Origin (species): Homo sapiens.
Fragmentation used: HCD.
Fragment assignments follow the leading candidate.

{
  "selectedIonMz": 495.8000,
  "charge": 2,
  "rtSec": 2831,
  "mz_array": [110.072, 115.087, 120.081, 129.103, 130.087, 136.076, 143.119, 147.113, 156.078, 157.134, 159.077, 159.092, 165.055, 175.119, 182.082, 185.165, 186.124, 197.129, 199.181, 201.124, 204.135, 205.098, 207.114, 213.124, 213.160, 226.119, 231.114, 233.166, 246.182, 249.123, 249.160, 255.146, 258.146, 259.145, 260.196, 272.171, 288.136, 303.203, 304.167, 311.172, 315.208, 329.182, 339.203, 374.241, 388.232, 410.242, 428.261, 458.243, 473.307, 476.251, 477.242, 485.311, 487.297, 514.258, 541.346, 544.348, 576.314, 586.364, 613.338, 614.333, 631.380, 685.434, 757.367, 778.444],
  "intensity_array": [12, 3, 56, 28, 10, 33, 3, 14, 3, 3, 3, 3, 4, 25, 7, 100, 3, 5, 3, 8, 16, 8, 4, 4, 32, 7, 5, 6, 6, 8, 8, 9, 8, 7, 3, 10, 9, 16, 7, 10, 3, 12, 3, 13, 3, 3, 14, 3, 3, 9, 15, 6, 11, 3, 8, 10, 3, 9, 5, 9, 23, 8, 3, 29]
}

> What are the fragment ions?
147.113  y1
204.135  y2
303.203  y3
374.241  y4
473.307  y5
544.348  y6
631.380  y7
778.444  y8
213.160  b2
129.103  y1-H2O
130.087  y1-NH3
186.124  y2-H2O
185.165  a2
159.077  internal-SA
258.146  internal-SAV
329.182  internal-SAVA
120.081  Imm-F

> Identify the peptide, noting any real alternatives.
VLFSAVAVGK (probable, 90%)

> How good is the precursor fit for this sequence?
The error is -5.6 ppm, given a calculated m/z of 495.8028.